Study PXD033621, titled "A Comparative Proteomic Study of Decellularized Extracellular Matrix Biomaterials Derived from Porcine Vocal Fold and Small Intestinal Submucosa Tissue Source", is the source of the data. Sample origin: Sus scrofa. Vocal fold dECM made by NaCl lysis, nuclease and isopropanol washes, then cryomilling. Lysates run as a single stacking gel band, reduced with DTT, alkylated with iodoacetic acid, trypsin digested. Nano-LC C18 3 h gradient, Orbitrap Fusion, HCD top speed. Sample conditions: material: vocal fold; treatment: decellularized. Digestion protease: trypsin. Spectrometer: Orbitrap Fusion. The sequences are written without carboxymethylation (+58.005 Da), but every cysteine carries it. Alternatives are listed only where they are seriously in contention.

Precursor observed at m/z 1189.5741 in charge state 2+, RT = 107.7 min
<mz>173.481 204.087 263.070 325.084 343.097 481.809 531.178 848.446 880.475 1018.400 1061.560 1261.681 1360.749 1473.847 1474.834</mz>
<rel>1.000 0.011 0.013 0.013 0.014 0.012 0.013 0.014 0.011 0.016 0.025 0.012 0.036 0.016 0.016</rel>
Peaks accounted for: 343.097 is y(2) +CY | 531.178 is y(4) +ST | 1018.400 is y(9) | 848.446 is b(8) | 1061.560 is b(10) +NV | 1261.681 is b(12) +SL | 1360.749 is b(13) +V | 1473.847 is b(14) +L | 325.084 is y(2)-H2O | 880.475 is b(17)-NH3++
Likeliest peptide: STGKPTLYNVSLVLSDTASTCY, 0.90
PTMs: only the fixed ones | Chemical formula: C103H164N24O38S | Theoretical neutral mass: 2377.1359 Da | Mass error: -1.0 ppm | Order not fixed by the main ion series: S1-Y8, N9-V10, S11-L12, S15-A18, S19-T20, C21-Y22